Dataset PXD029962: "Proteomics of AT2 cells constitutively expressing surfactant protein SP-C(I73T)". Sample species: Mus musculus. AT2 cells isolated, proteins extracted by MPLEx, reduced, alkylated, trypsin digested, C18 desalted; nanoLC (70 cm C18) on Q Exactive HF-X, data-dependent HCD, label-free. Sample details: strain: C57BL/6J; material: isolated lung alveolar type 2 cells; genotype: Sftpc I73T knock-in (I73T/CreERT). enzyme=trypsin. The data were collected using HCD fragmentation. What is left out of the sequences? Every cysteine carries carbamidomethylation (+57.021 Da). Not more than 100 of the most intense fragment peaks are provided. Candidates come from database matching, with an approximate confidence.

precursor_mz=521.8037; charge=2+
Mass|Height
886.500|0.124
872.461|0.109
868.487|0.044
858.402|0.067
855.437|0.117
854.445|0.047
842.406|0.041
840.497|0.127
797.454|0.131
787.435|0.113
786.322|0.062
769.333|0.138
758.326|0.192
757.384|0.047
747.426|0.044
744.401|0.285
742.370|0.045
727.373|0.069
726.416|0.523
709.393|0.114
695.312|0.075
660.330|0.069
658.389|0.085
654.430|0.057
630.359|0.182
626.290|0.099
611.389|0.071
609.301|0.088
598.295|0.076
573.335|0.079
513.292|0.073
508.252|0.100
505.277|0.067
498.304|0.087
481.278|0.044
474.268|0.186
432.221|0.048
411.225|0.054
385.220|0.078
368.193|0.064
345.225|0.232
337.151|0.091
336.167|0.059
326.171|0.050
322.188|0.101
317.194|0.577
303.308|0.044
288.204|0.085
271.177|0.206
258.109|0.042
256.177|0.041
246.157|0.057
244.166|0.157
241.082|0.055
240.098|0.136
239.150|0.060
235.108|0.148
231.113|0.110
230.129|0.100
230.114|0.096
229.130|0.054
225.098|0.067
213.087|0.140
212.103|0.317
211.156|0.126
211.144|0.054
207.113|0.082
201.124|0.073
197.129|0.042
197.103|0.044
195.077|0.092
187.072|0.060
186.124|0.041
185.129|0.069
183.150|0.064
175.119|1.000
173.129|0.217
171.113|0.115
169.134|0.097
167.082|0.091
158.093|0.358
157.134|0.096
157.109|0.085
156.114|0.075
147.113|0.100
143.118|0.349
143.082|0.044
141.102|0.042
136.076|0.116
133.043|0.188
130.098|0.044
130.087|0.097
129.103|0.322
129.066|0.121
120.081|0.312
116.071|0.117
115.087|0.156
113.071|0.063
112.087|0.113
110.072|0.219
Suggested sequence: RVELLDAAR
P(correct): 99%
Formula: C44H79N15O14; Precursor error: -0.2 ppm; Share of listed intensity explained: 33%; Source protein: N-acylglucosamine 2-epimerase (Renbp, P82343); Taxon: Mus musculus
Matched peaks:
112.087: immonium R-NH3
157.109: y1-H2O
158.093: y1-NH3
175.119: y1
229.130: y2-NH3
239.150: b2-NH3
246.157: y2
256.177: b2
258.109: DAA internal
317.194: y3
368.193: b3-NH3
385.220: b3
432.221: y4
481.278: b4-NH3
498.304: b4
513.292: parent-NH3++
611.389: b5
658.389: y6
709.393: b6-NH3
726.416: b6
787.435: y7
797.454: b7
840.497: a8
868.487: b8
886.500: y8